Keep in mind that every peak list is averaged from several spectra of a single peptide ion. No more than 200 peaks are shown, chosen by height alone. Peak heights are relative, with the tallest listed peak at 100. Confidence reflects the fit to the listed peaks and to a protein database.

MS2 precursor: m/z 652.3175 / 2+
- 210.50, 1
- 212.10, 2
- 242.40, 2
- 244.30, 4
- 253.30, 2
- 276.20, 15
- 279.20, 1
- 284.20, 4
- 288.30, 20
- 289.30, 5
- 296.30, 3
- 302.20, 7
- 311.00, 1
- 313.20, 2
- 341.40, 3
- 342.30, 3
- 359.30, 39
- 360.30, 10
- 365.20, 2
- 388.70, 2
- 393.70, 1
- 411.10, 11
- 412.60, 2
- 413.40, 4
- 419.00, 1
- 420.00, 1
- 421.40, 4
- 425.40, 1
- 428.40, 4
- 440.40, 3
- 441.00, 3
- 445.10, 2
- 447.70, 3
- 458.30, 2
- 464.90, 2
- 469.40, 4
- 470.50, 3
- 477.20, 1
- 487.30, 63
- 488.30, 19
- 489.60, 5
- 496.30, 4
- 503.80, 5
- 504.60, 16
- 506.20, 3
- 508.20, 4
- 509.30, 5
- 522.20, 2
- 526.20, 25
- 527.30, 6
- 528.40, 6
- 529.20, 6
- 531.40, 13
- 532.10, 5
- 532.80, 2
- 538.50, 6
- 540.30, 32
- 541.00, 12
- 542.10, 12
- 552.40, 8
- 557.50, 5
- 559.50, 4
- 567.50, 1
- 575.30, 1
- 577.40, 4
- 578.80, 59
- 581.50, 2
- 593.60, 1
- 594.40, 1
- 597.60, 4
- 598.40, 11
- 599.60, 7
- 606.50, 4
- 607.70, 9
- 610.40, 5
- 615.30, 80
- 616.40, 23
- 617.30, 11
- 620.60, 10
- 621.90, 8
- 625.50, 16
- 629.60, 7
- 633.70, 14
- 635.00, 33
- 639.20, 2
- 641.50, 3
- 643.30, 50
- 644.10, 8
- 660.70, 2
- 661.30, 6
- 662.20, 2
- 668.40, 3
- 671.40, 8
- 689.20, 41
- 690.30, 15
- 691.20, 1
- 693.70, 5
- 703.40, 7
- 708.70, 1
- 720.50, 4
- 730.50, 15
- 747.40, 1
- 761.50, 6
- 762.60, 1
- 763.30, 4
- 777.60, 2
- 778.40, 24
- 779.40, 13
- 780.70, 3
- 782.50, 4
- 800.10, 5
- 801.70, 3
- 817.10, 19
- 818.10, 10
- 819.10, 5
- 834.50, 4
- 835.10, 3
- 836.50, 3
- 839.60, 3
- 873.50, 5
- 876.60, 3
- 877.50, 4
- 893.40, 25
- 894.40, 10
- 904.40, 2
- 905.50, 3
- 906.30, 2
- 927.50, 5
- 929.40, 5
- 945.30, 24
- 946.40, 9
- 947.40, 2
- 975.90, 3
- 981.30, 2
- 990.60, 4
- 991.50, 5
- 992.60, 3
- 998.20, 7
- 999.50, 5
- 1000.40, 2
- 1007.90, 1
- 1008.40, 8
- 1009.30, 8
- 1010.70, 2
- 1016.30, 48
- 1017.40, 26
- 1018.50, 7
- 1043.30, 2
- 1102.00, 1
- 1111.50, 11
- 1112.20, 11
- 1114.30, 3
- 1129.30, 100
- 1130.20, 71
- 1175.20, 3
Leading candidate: Q(pyro)IADDYQQALR [near certain, 99%]
Mods: cyclisation to pyroglutamate on Q1; Calculated mass: 1302.6204 Da; Share of listed intensity explained: 45%; Source protein: 6-phosphogluconate dehydrogenase, decarboxylating (gnd, P00350); Residues: 395-405; Organism: Escherichia coli; Order taken from the database: Q1-I2, L10-R11
Matched peaks: 288.30 y2, 359.30 y3, 360.30 y3 isotope, 411.10 b4, 487.30 y4, 488.30 y4 isotope, 504.60 y8++, 508.20 b5-H2O, 526.20 b5, 527.30 b5 isotope, 531.40 y9-H2O++, 540.30 y9++, 615.30 y5, 616.40 y5 isotope, 643.30 parent-H2O++, 689.20 b6, 690.30 b6 isotope, 778.40 y6, 779.40 y6 isotope, 893.40 y7, 894.40 y7 isotope, 945.30 b8, 946.40 b8 isotope, 1008.40 y8, 1016.30 b9, 1017.40 b9 isotope, 1111.50 b10-H2O

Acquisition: The sample originates from Escherichia coli. The peptide ions were fragmented by CID. Fragment m/z values are accurate only to about 0.5.